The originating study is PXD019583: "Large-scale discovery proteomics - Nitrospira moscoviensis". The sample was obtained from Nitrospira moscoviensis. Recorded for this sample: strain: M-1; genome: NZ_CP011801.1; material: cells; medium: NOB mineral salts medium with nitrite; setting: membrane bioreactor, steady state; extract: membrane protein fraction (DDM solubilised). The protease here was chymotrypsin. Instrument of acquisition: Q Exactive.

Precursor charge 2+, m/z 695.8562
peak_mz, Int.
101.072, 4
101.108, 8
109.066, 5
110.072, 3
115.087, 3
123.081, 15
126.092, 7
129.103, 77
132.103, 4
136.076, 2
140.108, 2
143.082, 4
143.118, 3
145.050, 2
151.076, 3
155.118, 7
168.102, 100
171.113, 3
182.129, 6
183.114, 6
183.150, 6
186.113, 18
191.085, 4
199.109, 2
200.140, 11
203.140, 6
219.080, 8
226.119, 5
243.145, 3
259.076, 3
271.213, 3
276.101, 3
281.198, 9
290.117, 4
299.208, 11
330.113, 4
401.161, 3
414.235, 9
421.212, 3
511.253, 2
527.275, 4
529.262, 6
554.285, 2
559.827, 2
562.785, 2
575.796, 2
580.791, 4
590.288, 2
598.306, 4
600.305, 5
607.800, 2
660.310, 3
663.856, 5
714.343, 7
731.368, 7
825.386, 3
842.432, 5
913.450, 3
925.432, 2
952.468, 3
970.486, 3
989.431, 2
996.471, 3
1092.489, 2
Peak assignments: y1 +L = 132.103, y2 +A = 203.140, y4 +M[+15.9949]A = 421.212, b2 +KA = 200.140, b3 +V = 299.208, b4 +D = 414.235, b5 +D = 529.262, b6 +A = 600.305, b7 +N = 714.343, b8 +K = 842.432, b2-H2O = 182.129, b2-NH3 = 183.114, b3-H2O = 281.198, b5-H2O = 511.253, a1 = 101.108, a3 = 271.213, p-CH4SO^2 = 663.856, int. M[+15.9949]AA = 290.117, Q immonium = 101.072
Candidate: KAVDDANKQM[+15.9949]AAL
Chance of being right: 99%
Modified residues: oxidation on M10 | Theoretical neutral mass: 1389.6922 Da | Error: +4.0 ppm | Backbone bonds with an ion: 10 of 12 | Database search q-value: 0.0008 | From protein: OmpA-like domain-containing protein (NITMOv2_2507, A0A0K2GD97) | Species: Nitrospira moscoviensis | Observed mass: 1389.698 Da | Cleavage: one end was not made by the enzyme